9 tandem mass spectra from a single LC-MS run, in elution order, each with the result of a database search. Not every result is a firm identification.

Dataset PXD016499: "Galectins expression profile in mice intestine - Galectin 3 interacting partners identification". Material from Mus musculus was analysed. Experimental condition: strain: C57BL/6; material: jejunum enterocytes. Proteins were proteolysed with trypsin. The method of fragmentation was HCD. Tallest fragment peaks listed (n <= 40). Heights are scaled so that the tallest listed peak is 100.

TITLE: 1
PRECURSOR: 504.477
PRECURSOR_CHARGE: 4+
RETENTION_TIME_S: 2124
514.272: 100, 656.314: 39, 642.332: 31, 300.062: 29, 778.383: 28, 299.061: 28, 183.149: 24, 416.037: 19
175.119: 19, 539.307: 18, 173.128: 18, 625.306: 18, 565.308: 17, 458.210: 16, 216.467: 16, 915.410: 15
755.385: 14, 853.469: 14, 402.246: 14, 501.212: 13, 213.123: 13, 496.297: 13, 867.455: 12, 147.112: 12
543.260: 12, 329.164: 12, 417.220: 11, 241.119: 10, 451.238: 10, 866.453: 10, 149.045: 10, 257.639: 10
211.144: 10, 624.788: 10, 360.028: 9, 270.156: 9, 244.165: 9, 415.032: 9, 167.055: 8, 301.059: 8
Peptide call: (+26.02)-VDC(+57.02)TQHYAVC(+57.02)SEHQVR
Estimated confidence: 85%
Other possibilities: other - 15%
Bond coverage: 9 of 15
Protein match: Thioredoxin domain-containing protein 5 (Txndc5, Q91W90)
Marked peaks: {"175.119": "y1", "213.123": "a2", "241.119": "b2", "270.156": "y4++", "402.246": "y3", "458.210": "y7++", "501.212": "b8++", "539.307": "y4", "543.260": "y9++", "624.788": "y10++", "755.385": "y6", "915.410": "y7"}

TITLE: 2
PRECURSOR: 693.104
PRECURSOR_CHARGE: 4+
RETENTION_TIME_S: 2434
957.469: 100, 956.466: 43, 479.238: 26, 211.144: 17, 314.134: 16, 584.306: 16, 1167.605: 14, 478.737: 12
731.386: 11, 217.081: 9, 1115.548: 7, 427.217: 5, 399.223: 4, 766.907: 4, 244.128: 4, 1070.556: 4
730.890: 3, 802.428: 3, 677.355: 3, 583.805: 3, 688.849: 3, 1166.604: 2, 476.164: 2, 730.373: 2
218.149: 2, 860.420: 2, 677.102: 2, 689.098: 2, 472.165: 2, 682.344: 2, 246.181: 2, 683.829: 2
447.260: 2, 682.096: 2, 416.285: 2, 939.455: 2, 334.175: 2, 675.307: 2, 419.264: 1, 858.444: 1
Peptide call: unidentified

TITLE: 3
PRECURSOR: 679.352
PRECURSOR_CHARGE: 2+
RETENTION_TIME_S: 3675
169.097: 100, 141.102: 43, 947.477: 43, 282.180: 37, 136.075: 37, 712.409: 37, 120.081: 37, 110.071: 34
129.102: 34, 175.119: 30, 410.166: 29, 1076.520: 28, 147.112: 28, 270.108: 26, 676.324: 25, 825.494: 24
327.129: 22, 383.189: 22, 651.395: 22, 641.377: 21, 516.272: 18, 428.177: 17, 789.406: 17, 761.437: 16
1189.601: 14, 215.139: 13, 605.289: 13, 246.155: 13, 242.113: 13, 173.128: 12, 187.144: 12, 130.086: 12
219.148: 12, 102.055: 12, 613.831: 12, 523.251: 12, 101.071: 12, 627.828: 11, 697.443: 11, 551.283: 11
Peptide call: (+26.02)-AALEGTLAETEAR
Estimated confidence: 80%
Other possibilities: other - 20%
Marked peaks: {"102.055": "imm. E", "141.102": "a2", "169.097": "b2", "175.119": "y1", "246.155": "y2", "282.180": "b3", "551.283": "b6-H2O", "605.289": "y5", "676.324": "y6", "789.406": "y7", "947.477": "y9", "1076.520": "y10", "1189.601": "y11"}

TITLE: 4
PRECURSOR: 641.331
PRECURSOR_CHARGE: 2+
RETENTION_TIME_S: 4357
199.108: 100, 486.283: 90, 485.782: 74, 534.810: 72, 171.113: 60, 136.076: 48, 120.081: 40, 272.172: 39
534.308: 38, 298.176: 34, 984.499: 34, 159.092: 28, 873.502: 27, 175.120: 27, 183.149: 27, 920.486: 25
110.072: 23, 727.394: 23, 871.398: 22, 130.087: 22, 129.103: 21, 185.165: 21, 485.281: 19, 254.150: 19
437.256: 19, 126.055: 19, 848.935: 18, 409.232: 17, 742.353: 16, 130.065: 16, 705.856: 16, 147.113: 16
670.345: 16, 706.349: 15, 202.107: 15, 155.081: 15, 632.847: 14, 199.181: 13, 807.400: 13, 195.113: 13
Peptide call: (+26.02)-TAVLETM(+15.99)TAFR
Estimated confidence: 75%
Other possibilities: other - 25%
Marked peaks: {"120.081": "imm. F", "171.113": "a2", "175.120": "y1", "199.108": "b2", "298.176": "b3", "742.353": "y6", "807.400": "y7-CH4SO", "871.398": "y7", "920.486": "y8-CH4SO", "984.499": "y8"}

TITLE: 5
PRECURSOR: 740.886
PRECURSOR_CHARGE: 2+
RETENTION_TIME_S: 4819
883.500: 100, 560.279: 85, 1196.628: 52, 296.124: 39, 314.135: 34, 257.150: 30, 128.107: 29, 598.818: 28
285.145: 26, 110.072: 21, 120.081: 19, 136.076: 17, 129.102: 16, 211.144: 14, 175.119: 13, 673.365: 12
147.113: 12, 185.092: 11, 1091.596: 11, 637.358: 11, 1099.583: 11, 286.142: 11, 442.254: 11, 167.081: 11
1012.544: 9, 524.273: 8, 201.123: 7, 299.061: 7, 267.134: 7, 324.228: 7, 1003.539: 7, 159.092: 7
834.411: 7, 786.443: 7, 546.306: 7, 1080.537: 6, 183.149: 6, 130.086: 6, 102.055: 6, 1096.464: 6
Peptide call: (+42.01)-LEPSEPLLPGGSSR
Estimated confidence: 75%
Other possibilities: other - 25%
Marked peaks: {"102.055": "imm. E", "128.107": "a1", "167.081": "internal PS-H2O", "175.119": "y1", "183.149": "internal PL-CO", "185.092": "internal PS", "211.144": "internal PL", "257.150": "a2", "267.134": "b2-H2O", "285.145": "b2", "296.124": "internal EPS-H2O", "314.135": "internal EPS", "324.228": "internal PLL", "442.254": "y9++", "524.273": "internal PSEPL", "560.279": "y6", "598.818": "y12++", "637.358": "internal PSEPLL", "673.365": "y7", "786.443": "y8", "883.500": "y9", "1012.544": "y10", "1099.583": "y11", "1196.628": "y12"}

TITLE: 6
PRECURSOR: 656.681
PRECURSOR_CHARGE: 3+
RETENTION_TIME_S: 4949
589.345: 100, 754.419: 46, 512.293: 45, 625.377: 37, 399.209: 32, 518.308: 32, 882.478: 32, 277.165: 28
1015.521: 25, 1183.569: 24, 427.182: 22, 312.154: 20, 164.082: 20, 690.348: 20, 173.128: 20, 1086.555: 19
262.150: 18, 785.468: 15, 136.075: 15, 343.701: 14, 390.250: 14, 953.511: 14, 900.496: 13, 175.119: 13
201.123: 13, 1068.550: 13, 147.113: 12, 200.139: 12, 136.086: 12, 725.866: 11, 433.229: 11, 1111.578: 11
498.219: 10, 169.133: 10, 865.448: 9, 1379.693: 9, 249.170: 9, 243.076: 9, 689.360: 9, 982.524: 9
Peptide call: (+26.02)-HLLQAPVDDAQEILHSR
Estimated confidence: 90%
Bond coverage: 16 of 16
Protein match: Protein transport protein Sec23A (Sec23a, Q01405)
Marked peaks: {"136.086": "a1", "164.082": "b1", "175.119": "y1", "249.170": "a2", "262.150": "y2", "277.165": "b2", "312.154": "internal PVD", "343.701": "b6++", "390.250": "b3", "399.209": "y3", "427.182": "internal PVDD", "433.229": "y7-NH3++", "498.219": "internal PVDDA", "512.293": "y4", "518.308": "b4", "589.345": "b5", "625.377": "y5", "690.348": "y12++", "725.866": "y13++", "754.419": "y6", "785.468": "b7", "865.448": "y7-NH3", "882.478": "y7", "900.496": "b8", "953.511": "y8", "1015.521": "b9", "1068.550": "y9", "1086.555": "b10", "1183.569": "y10", "1379.693": "y12"}

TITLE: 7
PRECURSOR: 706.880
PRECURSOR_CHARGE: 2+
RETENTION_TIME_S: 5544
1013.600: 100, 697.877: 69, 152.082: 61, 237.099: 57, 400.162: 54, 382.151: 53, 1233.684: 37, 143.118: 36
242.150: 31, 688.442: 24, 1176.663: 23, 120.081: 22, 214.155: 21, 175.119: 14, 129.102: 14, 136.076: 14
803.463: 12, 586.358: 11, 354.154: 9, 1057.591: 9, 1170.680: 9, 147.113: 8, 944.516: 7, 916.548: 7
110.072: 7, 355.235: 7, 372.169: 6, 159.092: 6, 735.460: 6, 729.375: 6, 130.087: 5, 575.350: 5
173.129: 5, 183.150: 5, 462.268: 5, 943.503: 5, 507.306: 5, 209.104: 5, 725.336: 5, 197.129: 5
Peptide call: (+42.01)-HGYPIDLLLSSR
Estimated confidence: 90%
Formula: C64H101N17O19
Bond coverage: 9 of 11
Protein match: Flavin-containing monooxygenase 5 (Fmo5, P97872)
Marked peaks: {"110.072": "imm. H", "136.076": "imm. Y", "152.082": "a1", "175.119": "y1", "209.104": "a2", "237.099": "b2", "372.169": "a3", "382.151": "b3-H2O", "400.162": "b3", "462.268": "y4", "507.306": "y9++", "575.350": "y5", "688.442": "y6", "697.877": "parent-H2O++", "803.463": "y7", "916.548": "y8", "1013.600": "y9", "1176.663": "y10", "1233.684": "y11"}

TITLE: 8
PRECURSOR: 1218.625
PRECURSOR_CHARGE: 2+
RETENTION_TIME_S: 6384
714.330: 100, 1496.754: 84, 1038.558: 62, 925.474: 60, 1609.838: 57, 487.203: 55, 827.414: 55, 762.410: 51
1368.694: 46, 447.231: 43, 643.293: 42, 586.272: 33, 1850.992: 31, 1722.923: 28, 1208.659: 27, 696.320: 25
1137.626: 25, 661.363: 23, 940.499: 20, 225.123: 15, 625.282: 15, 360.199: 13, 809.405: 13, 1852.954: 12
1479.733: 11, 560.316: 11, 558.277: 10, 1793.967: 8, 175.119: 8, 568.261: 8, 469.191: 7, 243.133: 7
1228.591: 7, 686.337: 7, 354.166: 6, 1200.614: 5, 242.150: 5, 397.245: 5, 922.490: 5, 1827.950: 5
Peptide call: (+42.01)-LSEDVGALIQC(+57.02)AVLYTTISGQR
Estimated confidence: 60%
Other possibilities: other - 40%
Marked peaks: {"175.119": "y1", "225.123": "b2-H2O", "242.150": "internal IQ", "243.133": "b2", "354.166": "b3-H2O", "360.199": "y3", "447.231": "y4", "469.191": "b4-H2O", "487.203": "b4", "558.277": "a5", "560.316": "y5", "568.261": "b5-H2O", "586.272": "b5", "625.282": "b6-H2O", "643.293": "b6", "661.363": "y6", "686.337": "a7", "696.320": "b7-H2O", "714.330": "b7", "762.410": "y7", "809.405": "b8-H2O", "827.414": "b8", "922.490": "b9-H2O", "925.474": "y8", "940.499": "b9", "1038.558": "y9", "1137.626": "y10", "1208.659": "y11", "1228.591": "b11", "1368.694": "y12", "1479.733": "y13-NH3", "1496.754": "y13", "1609.838": "y14", "1722.923": "y15", "1793.967": "y16", "1850.992": "y17"}

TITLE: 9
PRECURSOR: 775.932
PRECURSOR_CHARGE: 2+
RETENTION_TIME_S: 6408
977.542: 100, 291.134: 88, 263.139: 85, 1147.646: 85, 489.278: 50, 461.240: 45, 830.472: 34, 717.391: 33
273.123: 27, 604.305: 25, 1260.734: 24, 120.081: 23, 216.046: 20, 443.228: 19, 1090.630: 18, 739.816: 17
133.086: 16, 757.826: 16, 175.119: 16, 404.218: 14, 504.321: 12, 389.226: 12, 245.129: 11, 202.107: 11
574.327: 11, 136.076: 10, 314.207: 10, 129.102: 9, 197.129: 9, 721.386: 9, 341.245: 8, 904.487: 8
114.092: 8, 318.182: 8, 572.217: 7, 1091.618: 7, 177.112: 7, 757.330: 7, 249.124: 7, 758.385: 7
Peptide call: (+42.01)-TFIGIFLIDGVTGR
Estimated confidence: 85%
Other possibilities: other - 15%
Formula: C73H115N17O20
Bond coverage: 9 of 13
Protein match: ER membrane protein complex subunit 1 (Emc1, Q8C7X2)
Marked peaks: {"120.081": "imm. F", "175.119": "y1", "263.139": "a2", "273.123": "b2-H2O", "291.134": "b2", "318.182": "internal FIG", "404.218": "b3", "443.228": "b4-H2O", "461.240": "b4", "489.278": "y5", "574.327": "b5", "604.305": "y6", "717.391": "y7", "721.386": "b6", "830.472": "y8", "977.542": "y9", "1090.630": "y10", "1147.646": "y11", "1260.734": "y12"}